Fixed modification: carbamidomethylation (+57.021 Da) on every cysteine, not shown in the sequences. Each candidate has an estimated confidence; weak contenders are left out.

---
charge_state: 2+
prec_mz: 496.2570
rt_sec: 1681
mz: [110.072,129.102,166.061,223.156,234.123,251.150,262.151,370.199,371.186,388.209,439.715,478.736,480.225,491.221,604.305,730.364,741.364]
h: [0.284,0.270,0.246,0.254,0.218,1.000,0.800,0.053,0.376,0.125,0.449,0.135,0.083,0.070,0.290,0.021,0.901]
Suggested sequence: LHHLNDSR (0.99)
Chemical formula: C41H66N16O13 | Calculated monoisotopic mass: 990.4995 Da | Matched intensity: 83% | Bonds covered: 5 of 7 | Taxon: Pseudomonas putida | Measured neutral mass: 990.499 Da | Stretches of unproven order: N5-D6, S7-R8
Annotated peaks: [(110.07, "imm H"), (223.16, "a2"), (251.15, "b2"), (262.15, "y2"), (370.20, "b3-18"), (371.19, "y6^2"), (388.21, "b3"), (439.72, "y7^2"), (491.22, "y4"), (604.31, "y5"), (730.36, "b6"), (741.36, "y6")]

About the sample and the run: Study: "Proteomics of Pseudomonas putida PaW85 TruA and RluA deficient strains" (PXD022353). The sample originates from Pseudomonas putida KT2440. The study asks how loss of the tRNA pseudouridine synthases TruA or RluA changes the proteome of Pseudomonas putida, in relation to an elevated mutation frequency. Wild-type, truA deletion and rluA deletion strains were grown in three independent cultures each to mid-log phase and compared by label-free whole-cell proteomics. Sample details: strain: PaW85 (KT2440 isogenic); material: whole cells; genotype: rluA deletion; medium: M9 glucose + casamino acids; time: mid-log phase. Proteins were digested with trypsin. Spectra from LTQ Orbitrap XL.